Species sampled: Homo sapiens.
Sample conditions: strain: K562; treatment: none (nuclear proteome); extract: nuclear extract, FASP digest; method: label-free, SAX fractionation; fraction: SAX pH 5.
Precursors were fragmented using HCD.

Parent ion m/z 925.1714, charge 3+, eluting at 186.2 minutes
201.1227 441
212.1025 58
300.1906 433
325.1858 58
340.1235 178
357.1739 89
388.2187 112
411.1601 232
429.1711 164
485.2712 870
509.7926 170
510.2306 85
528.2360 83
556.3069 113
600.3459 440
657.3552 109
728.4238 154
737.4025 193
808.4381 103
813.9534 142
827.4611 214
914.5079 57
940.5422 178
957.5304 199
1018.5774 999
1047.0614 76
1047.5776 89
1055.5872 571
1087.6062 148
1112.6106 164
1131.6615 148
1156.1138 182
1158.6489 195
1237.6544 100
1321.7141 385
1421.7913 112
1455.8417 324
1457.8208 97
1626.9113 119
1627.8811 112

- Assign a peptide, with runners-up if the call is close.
  SLVYSNPVSSLGNPNLLPLAHPSLQR
How sure: very high

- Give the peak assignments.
  - 1018.5774: y9
- 1055.5872: y20++
- 201.1227: b2
- 600.3459: y5
- 300.1906: b3
- 1455.8417: y13
- 957.5304: y18++
- 737.4025: y6
- 509.7926: y9++
- 1112.6106: y21++
- 728.4238: y13++
- 1131.6615: y10
- 813.9534: y15++
- 1626.9113: y15
- 808.4381: y7
- 1237.6544: y23++
- 212.1025: internal NP
- 325.1858: internal PNL

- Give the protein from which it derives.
  Myocyte-specific enhancer factor 2C (MEF2C, Q06413), residues 154 to 179.

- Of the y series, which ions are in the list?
  y5, y6, y7, y9, y10, y13, y15, y18, y20, y21 and y23.

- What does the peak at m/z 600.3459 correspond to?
  The peak at m/z 600.3459 is assigned to y5, which represents the last 5 residues (PSLQR), charge 1+.

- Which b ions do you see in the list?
  b2 and b3.